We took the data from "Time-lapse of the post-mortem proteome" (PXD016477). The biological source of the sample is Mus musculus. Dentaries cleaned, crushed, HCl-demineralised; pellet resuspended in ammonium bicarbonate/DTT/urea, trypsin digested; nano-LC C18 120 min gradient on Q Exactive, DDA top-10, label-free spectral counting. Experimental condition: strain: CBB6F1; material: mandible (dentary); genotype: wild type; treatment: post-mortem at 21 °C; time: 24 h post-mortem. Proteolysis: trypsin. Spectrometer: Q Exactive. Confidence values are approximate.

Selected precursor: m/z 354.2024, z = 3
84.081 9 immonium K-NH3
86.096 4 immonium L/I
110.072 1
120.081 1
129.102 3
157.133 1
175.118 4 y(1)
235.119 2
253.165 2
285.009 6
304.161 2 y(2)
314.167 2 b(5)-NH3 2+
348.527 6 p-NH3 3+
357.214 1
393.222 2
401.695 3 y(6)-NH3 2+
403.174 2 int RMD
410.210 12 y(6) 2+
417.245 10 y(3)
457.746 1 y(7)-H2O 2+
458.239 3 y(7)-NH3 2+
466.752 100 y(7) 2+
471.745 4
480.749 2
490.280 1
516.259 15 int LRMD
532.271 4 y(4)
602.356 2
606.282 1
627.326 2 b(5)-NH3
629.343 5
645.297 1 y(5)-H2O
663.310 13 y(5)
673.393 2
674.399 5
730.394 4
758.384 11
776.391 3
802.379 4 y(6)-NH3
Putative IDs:
* KLRMDLER: 50%
* KIRMDLER: 50%
The sequence fits with Ile and with Leu.
Measured neutral mass: 1059.585 Da